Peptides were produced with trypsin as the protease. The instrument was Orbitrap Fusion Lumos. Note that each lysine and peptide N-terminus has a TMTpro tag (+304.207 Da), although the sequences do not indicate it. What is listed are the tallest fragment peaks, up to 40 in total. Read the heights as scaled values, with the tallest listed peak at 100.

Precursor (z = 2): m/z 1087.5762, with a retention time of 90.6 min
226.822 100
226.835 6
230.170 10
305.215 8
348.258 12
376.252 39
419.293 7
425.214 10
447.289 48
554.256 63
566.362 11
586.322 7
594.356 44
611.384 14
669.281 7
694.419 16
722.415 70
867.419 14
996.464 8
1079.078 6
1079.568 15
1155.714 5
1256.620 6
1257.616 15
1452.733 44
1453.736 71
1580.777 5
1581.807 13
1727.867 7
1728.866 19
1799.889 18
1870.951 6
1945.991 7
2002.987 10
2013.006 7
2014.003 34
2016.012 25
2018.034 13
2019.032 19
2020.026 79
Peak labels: 425.214 = y3 +SYR; 554.256 = y4 +E; 669.281 = y5 +D; 867.419 = y7 +VV; 996.464 = y8 +E; 1256.620 = y10 +FL; 1452.733 = y12 +PV; 1727.867 = y14 +FQ; 376.252 = b1 +A; 447.289 = b2 +A; 594.356 = b3 +F; 722.415 = b4 +Q; 348.258 = a1; 419.293 = a2; 566.362 = a3; 694.419 = a4; 586.322 = int(PVFLE); 305.215 = intact tag; 1453.736 = y12+i
Interpretation: AAFQPVFLEVVDESYR, high
Mods: only the fixed ones
Elemental formula: C95[13C]7H153N21[15N]2O29
Theoretical neutral mass: 2173.1380 Da
Mass error: -0.1 ppm
Matched intensity: 54%
Order not shown by the fragments: P5-V6, F7-L8, S14-R16